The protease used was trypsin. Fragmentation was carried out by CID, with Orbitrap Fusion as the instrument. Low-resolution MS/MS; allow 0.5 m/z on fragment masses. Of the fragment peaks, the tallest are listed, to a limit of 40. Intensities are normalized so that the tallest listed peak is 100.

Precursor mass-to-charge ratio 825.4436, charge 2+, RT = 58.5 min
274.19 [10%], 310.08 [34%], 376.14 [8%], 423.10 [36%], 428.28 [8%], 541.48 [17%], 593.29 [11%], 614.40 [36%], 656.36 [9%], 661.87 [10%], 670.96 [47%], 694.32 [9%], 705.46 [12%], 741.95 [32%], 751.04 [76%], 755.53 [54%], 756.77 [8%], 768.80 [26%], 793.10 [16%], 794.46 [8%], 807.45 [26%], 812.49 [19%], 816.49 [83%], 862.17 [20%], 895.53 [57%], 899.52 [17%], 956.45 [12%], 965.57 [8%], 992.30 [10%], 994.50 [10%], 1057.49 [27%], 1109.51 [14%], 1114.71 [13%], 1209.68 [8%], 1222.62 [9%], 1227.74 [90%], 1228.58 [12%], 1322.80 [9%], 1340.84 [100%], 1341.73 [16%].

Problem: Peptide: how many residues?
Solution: 14 residues in total.

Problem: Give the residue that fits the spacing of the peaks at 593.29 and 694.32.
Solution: A difference of 101.03 is observed; it matches threonine (T), residue mass 101.05.

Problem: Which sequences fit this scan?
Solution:
1) [TMT6plex]-VVLDVGSGTGILC[Carbamidomethyl]M | almost certain

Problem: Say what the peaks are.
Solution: {"310.08": "y2+", "423.10": "y3+", "593.29": "y5+", "694.32": "y6+", "751.04": "y7+", "895.53": "y9+", "994.50": "y10+", "1109.51": "y11+", "1222.62": "y12+", "428.28": "b2+", "541.48": "b3+", "656.36": "b4+", "755.53": "b5+", "812.49": "b6+", "899.52": "b7+", "956.45": "b8+", "1057.49": "b9+", "1114.71": "b10+", "1227.74": "b11+", "1340.84": "b12+", "794.46": "b6-H2O+", "1209.68": "b11-H2O+", "1322.80": "b12-H2O+", "816.49": "p-H2O++", "1228.58": "b11+ 13C", "1341.73": "b12+ 13C"}